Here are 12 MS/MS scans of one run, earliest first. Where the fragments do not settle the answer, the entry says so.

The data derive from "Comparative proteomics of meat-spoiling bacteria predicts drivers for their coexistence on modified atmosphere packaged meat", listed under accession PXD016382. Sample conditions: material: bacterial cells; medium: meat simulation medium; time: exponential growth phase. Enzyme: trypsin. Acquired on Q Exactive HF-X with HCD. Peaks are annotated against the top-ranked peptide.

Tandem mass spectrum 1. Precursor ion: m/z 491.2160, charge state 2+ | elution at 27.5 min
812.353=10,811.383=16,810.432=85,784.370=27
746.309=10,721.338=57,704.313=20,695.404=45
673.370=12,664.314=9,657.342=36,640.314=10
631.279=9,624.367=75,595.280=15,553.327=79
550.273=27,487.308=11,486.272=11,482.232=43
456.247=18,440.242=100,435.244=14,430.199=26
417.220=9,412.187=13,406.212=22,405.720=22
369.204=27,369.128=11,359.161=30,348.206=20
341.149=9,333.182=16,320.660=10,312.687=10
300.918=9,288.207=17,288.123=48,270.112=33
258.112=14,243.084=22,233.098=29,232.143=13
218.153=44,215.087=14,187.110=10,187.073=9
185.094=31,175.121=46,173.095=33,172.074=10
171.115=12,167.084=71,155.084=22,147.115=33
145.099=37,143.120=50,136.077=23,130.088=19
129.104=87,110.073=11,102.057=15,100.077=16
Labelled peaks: y6 721.34; y1 175.12; y6-64 657.34; a2 233.10; y4 550.27; b2-18 243.08; y6-17 704.31; y2 288.21; a1 102.06; y3 435.24; y4-64 486.27; y5 664.31
Likeliest peptide: EMGNDM[Oxidation]IR, 90%
Share of listed intensity explained: 17%; Measured neutral mass: 980.417 Da; Residues whose order the peaks leave open: E1-M2

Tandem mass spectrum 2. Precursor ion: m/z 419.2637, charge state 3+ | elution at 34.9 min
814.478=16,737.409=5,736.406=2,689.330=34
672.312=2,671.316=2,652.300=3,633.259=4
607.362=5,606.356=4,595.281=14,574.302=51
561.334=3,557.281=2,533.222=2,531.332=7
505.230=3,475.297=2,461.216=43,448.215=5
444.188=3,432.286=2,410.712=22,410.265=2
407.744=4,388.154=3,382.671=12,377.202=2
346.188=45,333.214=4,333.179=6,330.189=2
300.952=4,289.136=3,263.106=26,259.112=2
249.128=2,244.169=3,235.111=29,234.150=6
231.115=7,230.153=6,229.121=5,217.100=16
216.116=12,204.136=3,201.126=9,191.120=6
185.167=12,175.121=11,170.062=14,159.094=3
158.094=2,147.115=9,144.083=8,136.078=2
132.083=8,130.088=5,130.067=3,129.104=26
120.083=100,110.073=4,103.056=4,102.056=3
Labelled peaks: y8 814.48; a2 185.17; y4-17^2+ 201.13; y1 147.12; y1-17 130.09; y8^2+ 407.74; immonium E 102.06
Likeliest peptide: LVTKPELGATVK, 60%
Measured neutral mass: 1254.769 Da

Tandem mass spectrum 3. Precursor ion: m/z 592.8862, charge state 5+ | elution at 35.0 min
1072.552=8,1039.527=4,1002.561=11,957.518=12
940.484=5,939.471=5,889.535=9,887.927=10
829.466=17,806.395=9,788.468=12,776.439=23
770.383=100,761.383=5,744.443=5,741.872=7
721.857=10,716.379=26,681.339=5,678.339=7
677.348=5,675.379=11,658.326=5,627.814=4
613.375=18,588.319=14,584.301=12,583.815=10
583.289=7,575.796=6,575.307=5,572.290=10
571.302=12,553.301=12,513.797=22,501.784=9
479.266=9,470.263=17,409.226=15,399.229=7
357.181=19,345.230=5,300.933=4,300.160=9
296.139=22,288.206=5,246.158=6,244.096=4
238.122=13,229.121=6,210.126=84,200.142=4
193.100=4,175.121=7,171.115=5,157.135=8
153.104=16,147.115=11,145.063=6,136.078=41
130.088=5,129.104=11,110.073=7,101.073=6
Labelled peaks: immonium Y 136.08; y11^2+ 584.30; y1-18 129.10; y1 147.12; y16^2+ 887.93; y15^2+ 806.40; immonium H 110.07; y14^2+ 741.87; b2 145.06; y13^2+ 677.35; y18^3+ 658.33; y1-17 130.09; y12^2+ 627.81
Likeliest peptide: SGYTGGHTINPTYEEVSSHTTGHTEAVK, 90%
Share of listed intensity explained: 16%; Measured neutral mass: 2959.395 Da; Residues whose order the peaks leave open: S1-G2, Y3-N10, P11-T12, S18-V27
Further peaks fit a co-eluting peptide: IDQLQNEVAR, 2+, precursor 593.32. Ions: y1 175.12; b2 229.12; y2 246.16; y3 345.23; b3 357.18; y5 588.32; y6 716.38; y7 829.47; b8 940.48; y8 957.52; y9 1072.55

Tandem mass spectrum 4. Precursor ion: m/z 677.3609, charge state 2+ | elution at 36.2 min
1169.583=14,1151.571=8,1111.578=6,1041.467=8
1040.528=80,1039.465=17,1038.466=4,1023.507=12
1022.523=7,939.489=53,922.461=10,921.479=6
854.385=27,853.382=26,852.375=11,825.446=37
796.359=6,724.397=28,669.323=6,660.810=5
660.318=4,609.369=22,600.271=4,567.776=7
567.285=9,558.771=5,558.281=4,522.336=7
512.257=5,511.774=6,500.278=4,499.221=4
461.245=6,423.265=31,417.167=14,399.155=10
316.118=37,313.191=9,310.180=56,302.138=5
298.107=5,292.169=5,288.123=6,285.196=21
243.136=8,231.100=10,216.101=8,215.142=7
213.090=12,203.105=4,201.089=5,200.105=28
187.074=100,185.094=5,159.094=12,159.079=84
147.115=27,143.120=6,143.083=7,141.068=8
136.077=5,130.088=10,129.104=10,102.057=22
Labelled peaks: y2 310.18; y9 939.49; y3 423.27; y1 147.12; immonium E 102.06; y9-17 922.46; y1-17 130.09; y1-18 129.10; b2 243.14; y4 522.34; a2 215.14; internal-ASE 288.12; y9-18 921.48; y11 1111.58; y9-18^2+ 461.25; immonium Y 136.08; internal-ETA 302.14; y2-18 292.17
Likeliest peptide: IETASEGSGVIYK, 90% / IEATSEGSGVIYK, 10%
Share of listed intensity explained: 27%; Measured neutral mass: 1352.707 Da; Residues whose order the peaks leave open: I1-E2, T3-A4, S5-G9
Further peaks fit a co-eluting peptide: AAGLWGGSSSENSK, 2+, precursor 675.82. Ions: b2 143.08; b3 200.11; b4 313.19; y9 852.38; y10 1038.47

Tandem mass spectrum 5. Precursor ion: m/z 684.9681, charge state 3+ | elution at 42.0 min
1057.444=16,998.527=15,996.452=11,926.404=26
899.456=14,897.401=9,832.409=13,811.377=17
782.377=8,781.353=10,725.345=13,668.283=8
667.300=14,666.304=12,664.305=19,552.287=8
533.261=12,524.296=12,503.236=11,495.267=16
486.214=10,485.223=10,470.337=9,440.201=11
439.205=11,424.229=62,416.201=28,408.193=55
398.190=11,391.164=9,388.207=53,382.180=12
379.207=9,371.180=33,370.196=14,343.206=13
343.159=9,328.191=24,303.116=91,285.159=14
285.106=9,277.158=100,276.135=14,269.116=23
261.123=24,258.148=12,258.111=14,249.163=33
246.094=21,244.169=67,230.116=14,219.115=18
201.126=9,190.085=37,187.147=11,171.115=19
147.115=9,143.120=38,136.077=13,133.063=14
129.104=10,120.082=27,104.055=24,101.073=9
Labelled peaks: a2 143.12; immonium F 120.08; y7 926.40; immonium M 104.06; y5 664.31; b2 171.12; y6 811.38; y8 1057.44; b8-18^2+ 382.18; y2-18 258.15; y4 533.26; b10 996.45; y1-18 129.10; b8 781.35; y1 147.12; immonium Q 101.07
Likeliest peptide: IGETHDGASQMDFMEQEK, 90%
Share of listed intensity explained: 20%; Measured neutral mass: 2051.882 Da; Residues whose order the peaks leave open: I1-G2, E3-A8, S9-Q10, E15-E17

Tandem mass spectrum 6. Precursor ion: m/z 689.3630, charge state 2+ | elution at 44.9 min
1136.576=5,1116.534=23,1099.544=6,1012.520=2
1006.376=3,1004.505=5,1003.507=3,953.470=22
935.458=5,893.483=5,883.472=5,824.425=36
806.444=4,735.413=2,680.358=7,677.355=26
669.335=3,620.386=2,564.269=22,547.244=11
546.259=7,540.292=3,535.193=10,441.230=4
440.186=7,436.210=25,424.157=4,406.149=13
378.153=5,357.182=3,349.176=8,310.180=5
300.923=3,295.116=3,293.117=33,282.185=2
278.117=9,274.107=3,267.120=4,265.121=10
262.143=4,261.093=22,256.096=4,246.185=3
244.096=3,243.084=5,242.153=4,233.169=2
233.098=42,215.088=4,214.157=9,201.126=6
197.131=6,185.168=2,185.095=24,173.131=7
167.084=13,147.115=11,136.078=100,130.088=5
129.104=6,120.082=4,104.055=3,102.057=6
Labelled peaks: y1 147.12; a2 214.16; precursor-18^2+ 680.36; y1-18 129.10; y10 1136.58; y8 893.48; y1-17 130.09; immonium F 120.08; b2 242.15; y7 806.44; y2 246.19; b3 357.18; y6 735.41; y5 620.39
Likeliest peptide: QIDQSADFNIVK, 90%
Share of listed intensity explained: 11%; Measured neutral mass: 1376.711 Da; Residues whose order the peaks leave open: Q1-I2, F8-I10
Further peaks fit a co-eluting peptide: EMYEFIQSSDK, 2+, precursor 688.81. Ions: b2 261.09; y2 262.14; y3 349.18; b3 424.16; y4 436.21; y5 564.27; y6 677.36; y7 824.43; y8 953.47; y9 1116.53

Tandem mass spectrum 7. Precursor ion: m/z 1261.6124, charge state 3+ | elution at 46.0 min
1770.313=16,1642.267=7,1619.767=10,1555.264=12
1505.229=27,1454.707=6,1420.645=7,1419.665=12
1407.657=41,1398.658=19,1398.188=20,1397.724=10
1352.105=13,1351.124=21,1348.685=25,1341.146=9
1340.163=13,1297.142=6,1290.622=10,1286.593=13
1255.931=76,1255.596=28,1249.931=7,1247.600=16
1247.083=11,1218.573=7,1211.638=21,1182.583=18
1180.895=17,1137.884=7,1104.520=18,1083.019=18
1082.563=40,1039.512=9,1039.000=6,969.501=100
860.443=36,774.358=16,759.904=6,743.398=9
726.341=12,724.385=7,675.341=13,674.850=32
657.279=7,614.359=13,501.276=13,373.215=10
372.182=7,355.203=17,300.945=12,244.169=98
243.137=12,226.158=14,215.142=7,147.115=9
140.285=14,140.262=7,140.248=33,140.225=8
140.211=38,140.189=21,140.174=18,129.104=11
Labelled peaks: y8 969.50; y2 244.17; precursor-17^3+ 1255.93; b26^2+ 1407.66; y15^2+ 860.44; y11^2+ 674.85; precursor-18^3+ 1255.60; y27^2+ 1505.23; y11 1348.69; y10 1211.64; b25^2+ 1351.12; b26-18^2+ 1398.66; b10 1104.52; y21^2+ 1182.58; y3-18 355.20; y32^3+ 1180.90; b32^2+ 1770.31; b7 774.36; y2-18 226.16; y4 501.28; b24^2+ 1286.59; y24^2+ 1340.16; y5 614.36; internal-PEEIQE 726.34; b13 1419.67; b2 243.14; y1-18 129.10; b15 1619.77; b12 1290.62; y3 373.22; y6 743.40; y1 147.12; y31^3+ 1137.88; b3 372.18; a2 215.14; b6-18 657.28; y12^2+ 724.39; y13^2+ 759.90; y18^2+ 1039.00
Likeliest peptide: IEESSEVSKDSVESLSNQDNSAVHEIPEEIQEPK, 99%
Share of listed intensity explained: 70%; Measured neutral mass: 3781.815 Da; Residues whose order the peaks leave open: I1-E2, S4-V7, S8-D10, S11-V12, S14-L15, N17-D19, N20-S21, P27-E28

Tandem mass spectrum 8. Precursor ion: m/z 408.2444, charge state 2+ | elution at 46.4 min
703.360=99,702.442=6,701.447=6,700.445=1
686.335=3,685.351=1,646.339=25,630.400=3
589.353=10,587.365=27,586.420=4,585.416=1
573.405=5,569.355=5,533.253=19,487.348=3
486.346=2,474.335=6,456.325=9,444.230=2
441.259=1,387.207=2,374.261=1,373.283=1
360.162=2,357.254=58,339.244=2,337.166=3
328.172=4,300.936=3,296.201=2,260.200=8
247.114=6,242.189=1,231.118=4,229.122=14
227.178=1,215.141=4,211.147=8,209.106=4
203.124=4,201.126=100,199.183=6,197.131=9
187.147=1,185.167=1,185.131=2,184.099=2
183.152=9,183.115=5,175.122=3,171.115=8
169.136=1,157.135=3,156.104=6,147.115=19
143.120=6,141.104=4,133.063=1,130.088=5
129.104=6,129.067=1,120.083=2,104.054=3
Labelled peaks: a2 201.13; y3 357.25; y5 587.37; y1 147.12; b2 229.12; internal-PI-28 183.15; y4 456.33; internal-VP 197.13; internal-PI 211.15; y2 260.20; y1-18 129.10; y1-17 130.09; internal-MV-28 203.12; internal-MV 231.12; internal-MVP 328.17; immonium M 104.05; y3-18 339.24; b3 360.16; internal-VP-28 169.14; y6 700.45; y2-18 242.19; internal-IMVP 441.26
Likeliest peptide: DIMVPIK, 99%
Share of listed intensity explained: 52%; Measured neutral mass: 814.474 Da; Residues whose order the peaks leave open: none

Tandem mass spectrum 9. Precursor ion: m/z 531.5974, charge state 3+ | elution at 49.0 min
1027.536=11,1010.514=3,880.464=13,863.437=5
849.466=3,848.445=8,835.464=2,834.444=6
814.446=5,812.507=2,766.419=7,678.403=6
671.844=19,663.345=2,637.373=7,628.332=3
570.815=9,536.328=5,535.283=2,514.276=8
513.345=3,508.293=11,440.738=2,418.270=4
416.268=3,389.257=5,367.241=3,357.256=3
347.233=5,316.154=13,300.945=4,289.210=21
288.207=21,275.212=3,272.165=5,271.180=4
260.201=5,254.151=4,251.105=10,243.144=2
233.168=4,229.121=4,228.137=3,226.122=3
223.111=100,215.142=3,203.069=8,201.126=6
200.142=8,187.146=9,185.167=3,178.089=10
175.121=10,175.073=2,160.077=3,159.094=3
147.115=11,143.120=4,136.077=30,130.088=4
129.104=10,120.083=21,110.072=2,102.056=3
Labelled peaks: a2 223.11; immonium Y 136.08; immonium F 120.08; y11^2+ 671.84; y7 880.46; internal-SDL 316.15; y8 1027.54; y1 147.12; b2 251.11; y1-18 129.10; y9^2+ 570.82; internal-SD 203.07; y8^2+ 514.28; y5 637.37; y6 766.42; internal-DL-28 201.13; y4 536.33; y7-17 863.44; y3 389.26; y1-17 130.09; internal-DL 229.12; y10^2+ 628.33; y2 275.21; immonium E 102.06; y8-17 1010.51; internal-SD-28 175.07; y7^2+ 440.74
Likeliest peptide: SYSDLFNETFNKK, 99%
Share of listed intensity explained: 61%; Measured neutral mass: 1591.770 Da; Residues whose order the peaks leave open: S1-Y2

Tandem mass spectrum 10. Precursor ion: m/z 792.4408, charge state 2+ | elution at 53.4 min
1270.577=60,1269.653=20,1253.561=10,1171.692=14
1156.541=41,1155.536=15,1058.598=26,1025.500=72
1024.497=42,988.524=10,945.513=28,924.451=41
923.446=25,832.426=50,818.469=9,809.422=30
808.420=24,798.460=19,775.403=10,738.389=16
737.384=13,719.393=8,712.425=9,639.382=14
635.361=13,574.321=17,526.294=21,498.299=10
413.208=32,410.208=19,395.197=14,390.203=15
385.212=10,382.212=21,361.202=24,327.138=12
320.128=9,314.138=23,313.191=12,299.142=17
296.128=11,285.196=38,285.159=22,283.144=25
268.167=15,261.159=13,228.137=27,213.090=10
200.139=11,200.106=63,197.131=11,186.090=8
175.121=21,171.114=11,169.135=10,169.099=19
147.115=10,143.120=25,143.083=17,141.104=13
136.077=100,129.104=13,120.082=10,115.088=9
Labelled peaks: y10 832.43; b4 413.21; y11 945.51; internal-LGG 228.14; y12 1058.60; b3 314.14; internal-LGGG 285.16; b5 526.29; y6 574.32; y4 390.20; y13 1171.69; b4-18 395.20; b6 639.38; y1-18 129.10; b3-18 296.13; a4 385.21; y1 147.12; y9 775.40; a5 498.30; b2 213.09
Likeliest peptide: PDTVILLGGGSALDAGK, 90%
Share of listed intensity explained: 27%; Measured neutral mass: 1582.867 Da; Residues whose order the peaks leave open: P1-D2, G9-S11, A12-L13, D14-G16
Further peaks fit a co-eluting peptide: AAGLNMTDAYNVWR, 2+, precursor 791.39. Ions: b2 143.08; y1 175.12; b3 200.11; b4 313.19; y2 361.20; y5 737.38; y6 808.42; y7 923.45; y8 1024.50; y9 1155.54

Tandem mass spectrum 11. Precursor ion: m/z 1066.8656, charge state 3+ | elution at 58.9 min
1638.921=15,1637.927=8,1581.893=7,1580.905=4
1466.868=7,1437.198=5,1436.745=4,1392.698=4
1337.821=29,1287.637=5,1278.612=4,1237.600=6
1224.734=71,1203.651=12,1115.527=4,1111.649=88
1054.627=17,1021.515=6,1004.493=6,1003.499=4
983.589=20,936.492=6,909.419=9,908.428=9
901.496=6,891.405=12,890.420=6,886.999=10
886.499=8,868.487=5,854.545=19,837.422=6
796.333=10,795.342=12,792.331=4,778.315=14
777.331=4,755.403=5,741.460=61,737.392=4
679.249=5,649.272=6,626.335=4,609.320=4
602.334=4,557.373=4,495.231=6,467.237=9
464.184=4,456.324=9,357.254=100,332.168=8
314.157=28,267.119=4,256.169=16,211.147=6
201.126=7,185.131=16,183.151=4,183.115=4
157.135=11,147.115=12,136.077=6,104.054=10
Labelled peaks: b2 185.13; b3 256.17; y1 147.12; y11 1203.65; a2 157.14; immonium M 104.05; y23^2+ 1237.60; y8 936.49; y7 837.42; y24-17^2+ 1278.61; y11^2+ 602.33; y21^2+ 1115.53; b8 626.34
Likeliest peptide: ALAAGGNAVMLGSMFSGTEETPGIVFEDNGKK, 90%
Share of listed intensity explained: 13%; Measured neutral mass: 3197.575 Da; Residues whose order the peaks leave open: A1-L2, A4-A8, M10-L11, G12-T21, P22-I24, F26-K31
Further peaks fit a co-eluting peptide: VTMYGNEILGAELPSTVPLK, 2+, precursor 1066.58. Ions: b2 201.13; b3 332.17; y3 357.25; y4 456.32; b4 495.23; y5 557.37; y7 741.46; b7 795.34; y8 854.55; b8 908.43; y9 983.59; b9 1021.52; y10 1054.63; y11 1111.65; y12 1224.73; y13 1337.82; y14 1466.87; y15 1580.91; y16 1637.93

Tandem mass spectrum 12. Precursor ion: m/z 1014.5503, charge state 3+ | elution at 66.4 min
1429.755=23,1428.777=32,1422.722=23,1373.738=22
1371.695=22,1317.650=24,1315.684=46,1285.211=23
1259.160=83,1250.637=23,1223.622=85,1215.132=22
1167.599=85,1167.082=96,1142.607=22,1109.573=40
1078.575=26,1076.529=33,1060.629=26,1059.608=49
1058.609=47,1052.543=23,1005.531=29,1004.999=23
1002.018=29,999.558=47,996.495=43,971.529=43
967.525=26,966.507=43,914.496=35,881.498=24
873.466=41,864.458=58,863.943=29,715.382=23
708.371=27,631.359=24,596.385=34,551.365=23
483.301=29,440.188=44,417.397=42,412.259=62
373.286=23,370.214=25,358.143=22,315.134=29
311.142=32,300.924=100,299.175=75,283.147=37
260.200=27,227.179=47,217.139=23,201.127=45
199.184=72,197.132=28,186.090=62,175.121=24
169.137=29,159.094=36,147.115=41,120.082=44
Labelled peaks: y21^2+ 1167.08; y22^2+ 1223.62; y23^2+ 1259.16; internal-LGQ 299.18; a2 199.18; b4 412.26; y7-17 864.46; b2 227.18; y24^2+ 1315.68; immonium F 120.08; y17^2+ 966.51; y16^2+ 873.47; y20^2+ 1109.57; immonium W 159.09; b6 596.39; y18^2+ 1002.02; internal-GQLA 370.21; y7 881.50; y5 631.36; y1 175.12; y19^2+ 1052.54; y23-17^2+ 1250.64; y12 1371.70; y22-17^2+ 1215.13
Likeliest peptide: LLGQLAIDNTAWGFLGGFTGQHLQNTLR, 99%
Share of listed intensity explained: 44%; Measured neutral mass: 3040.629 Da; Residues whose order the peaks leave open: G3-Q4, G13-G16, G17-Q21, H22-L23, Q24-L27